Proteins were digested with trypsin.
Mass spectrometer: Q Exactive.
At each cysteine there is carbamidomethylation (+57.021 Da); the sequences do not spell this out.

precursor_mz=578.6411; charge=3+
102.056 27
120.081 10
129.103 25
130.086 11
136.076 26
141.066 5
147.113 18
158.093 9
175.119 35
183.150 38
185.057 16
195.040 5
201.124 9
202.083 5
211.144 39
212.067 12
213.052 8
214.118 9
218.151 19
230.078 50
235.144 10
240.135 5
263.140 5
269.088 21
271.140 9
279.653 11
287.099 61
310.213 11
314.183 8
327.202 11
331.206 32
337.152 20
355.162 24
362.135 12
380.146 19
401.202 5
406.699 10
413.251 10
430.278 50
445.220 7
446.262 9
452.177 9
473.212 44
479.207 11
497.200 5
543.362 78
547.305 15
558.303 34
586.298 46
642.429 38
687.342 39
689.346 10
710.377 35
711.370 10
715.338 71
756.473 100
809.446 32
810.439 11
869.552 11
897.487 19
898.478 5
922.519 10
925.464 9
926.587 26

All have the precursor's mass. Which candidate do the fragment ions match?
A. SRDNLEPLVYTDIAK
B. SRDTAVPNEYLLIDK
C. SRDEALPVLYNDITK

A, i.e. SRDNLEPLVYTDIAK.

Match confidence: 0.99
Annotated peaks: 715.338 (b6); 586.298 (b5); 473.212 (b4); 687.342 (a6); 710.377 (y6); 558.303 (a5); 809.446 (y7); 102.056 (immonium E); 136.076 (immonium Y); 129.103 (y1-H2O); 380.146 (YTD internal); 218.151 (y2); 147.113 (y1); 547.305 (y5); 362.135 (YTD-H2O internal); 310.213 (PLV internal); 130.086 (y1-NH3); 406.699 (b7++); 922.519 (y8); 925.464 (b8); 201.124 (y2-NH3); 446.262 (y4); 401.202 (TDIA internal)